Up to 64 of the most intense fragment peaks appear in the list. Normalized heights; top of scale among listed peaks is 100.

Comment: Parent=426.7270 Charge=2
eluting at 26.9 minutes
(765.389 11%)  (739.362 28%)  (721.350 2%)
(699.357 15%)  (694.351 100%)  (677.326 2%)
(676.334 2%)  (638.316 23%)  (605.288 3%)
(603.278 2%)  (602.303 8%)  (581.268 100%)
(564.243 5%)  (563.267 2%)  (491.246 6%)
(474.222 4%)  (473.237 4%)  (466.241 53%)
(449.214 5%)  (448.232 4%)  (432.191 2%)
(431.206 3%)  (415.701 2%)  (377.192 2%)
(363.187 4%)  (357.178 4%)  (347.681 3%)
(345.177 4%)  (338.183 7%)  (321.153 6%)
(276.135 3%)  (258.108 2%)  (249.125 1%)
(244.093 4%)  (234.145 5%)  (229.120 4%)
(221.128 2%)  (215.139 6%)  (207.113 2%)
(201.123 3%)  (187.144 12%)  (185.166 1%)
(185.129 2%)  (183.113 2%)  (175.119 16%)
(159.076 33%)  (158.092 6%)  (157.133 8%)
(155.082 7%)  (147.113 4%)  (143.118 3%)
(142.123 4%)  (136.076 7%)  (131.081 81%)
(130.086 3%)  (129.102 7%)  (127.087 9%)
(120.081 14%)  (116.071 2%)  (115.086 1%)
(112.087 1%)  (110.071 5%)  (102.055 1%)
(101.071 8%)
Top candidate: ITFQESK [99%]
Share of listed intensity explained: 20%; Bond coverage: 6 of 6; From protein: Omega-amidase NIT2 (NIT2, Q9NQR4); Position in protein: 124-130; Protein's organism: Homo sapiens
Ion assignments:
mz,ion
739.362,y6
638.316,y5
120.081,immonium F
187.144,a2
101.071,immonium Q
129.102,y1-H2O
491.246,y4
215.139,b2
234.145,y2
147.113,y1
345.177,y3-H2O
363.187,y3
473.237,b4-NH3
474.222,y4-NH3
130.086,y1-NH3
721.350,y6-H2O
102.055,immonium E
Likely also present: SALDQYR (2+), giving b2 159.076, y1 175.119, y2 338.183, y3 466.241, y4 581.268, y5 694.351, y6 765.389

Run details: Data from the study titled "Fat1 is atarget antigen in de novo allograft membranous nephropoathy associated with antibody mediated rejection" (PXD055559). The sample was prepared from Homo sapiens. Experimental condition: material: kidney allograft glomeruli (laser-microdissected, FFPE). The proteins were cleaved with trypsin. Mass spectrometer used: Q Exactive.